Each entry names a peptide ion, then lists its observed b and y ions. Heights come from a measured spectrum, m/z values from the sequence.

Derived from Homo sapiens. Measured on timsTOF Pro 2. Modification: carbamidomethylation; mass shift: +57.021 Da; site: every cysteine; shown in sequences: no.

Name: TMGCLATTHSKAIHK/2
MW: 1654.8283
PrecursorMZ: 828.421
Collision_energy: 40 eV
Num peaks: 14
284.1717 989 y2
290.1169 414 b3
397.2558 807 y3
450.1476 807 b4
468.2929 777 y4
634.2687 999 b6
683.4199 474 y6
820.4788 686 y7
973.4230 464 b9
1022.5742 989 y9
1093.6113 797 y10
1206.6953 535 y11
1259.5872 353 b12
1372.6711 717 b13

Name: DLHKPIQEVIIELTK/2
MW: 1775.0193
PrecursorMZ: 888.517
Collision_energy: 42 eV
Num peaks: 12
248.1605 999 y2
366.1772 315 b3
490.2871 789 y4
494.2722 880 b4
603.3712 66 y5
704.4090 572 b6
716.4553 342 y6
1072.6249 270 y9
1282.7617 217 y11
1286.7467 164 b11
1410.8567 302 y12
1528.8734 145 b13

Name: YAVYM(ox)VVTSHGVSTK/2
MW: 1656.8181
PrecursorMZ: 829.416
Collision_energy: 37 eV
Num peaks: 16
235.1077 662 b2
334.1761 777 b3
491.2824 999 y5
497.2395 679 b4
628.3413 543 y6
644.2748 494 b5
715.3734 695 y7
743.3433 614 b6
816.4210 624 y8
842.4117 472 b7
915.4894 228 y9
943.4594 494 b8
1014.5579 684 y10
1161.5933 489 y11
1324.6566 179 y12
1410.6722 277 b13

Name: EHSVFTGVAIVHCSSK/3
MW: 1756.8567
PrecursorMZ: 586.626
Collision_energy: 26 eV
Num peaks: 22
267.1088 407 b2
354.1408 467 b3
359.1711 410 y6++
464.7298 549 b9++
481.2075 268 y4
521.2719 642 b10++
570.8060 435 b11++
579.8004 720 y11++
618.2664 542 y5
639.3355 485 b12++
653.3347 624 y12++
702.8688 489 y13++
717.3348 999 y6
746.3848 692 y14++
758.3468 478 b7
830.4189 364 y7
857.4152 175 b8
901.4560 175 y8
928.4523 542 b9
1041.5364 464 b10
1057.5459 332 y10
1140.6047 332 b11

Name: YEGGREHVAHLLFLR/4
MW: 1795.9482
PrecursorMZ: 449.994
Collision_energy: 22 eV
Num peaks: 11
293.1132 851 b2
399.7529 999 y6++
435.2714 860 y3
484.8056 657 y8++
548.3555 874 y4
568.7653 870 b10++
625.3073 740 b11++
661.4396 823 y5
798.4985 564 y6
829.3588 333 b7
968.6040 319 y8

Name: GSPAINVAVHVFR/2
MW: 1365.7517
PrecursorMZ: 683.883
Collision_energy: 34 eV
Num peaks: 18
313.1506 165 b4
421.2558 165 y3
426.2347 161 b5
540.2776 198 b6
558.3147 432 y4
639.3461 152 b7
657.3831 184 y5
710.3832 250 b8
728.4202 999 y6
809.4516 63 b9
827.4886 418 y7
941.5316 668 y8
946.5105 165 b10
1045.5789 194 b11
1054.6156 187 y9
1125.6527 238 y10
1192.6473 184 b12
1222.7054 115 y11

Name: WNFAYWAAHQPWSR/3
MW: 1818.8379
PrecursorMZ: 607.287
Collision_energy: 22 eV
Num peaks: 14
301.1295 676 b2
448.1979 348 b3
545.2831 666 y4
569.7807 759 y9++
651.3123 749 y10++
686.8147 744 b11++
686.8309 548 y11++
760.3651 999 y12++
810.4006 583 y6
817.3866 779 y13++
823.3704 475 b13++
881.4377 739 y7
1138.5541 455 y9
1372.6545 421 y11

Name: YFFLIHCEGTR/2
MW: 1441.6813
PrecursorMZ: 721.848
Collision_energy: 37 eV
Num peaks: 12
311.1390 351 b2
333.1881 452 y3
458.2074 363 b3
462.2307 440 y4
571.2915 452 b4
622.2614 494 y5
684.3755 280 b5
759.3203 999 y6
872.4043 291 y7
985.4884 589 y8
1132.5568 714 y9
1279.6252 339 y10

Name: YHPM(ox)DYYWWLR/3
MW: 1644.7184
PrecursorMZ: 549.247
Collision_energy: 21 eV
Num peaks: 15
288.2030 590 y2
330.6259 932 b5++
330.6844 966 y4++
412.1576 747 b6++
412.2161 490 y5++
474.2823 642 y3
493.6893 795 b7++
545.2177 281 b4
586.7289 666 b8++
660.2446 904 b5
660.3616 861 y4
823.3080 999 b6
823.4250 585 y5
986.3713 690 b7
1172.4506 557 b8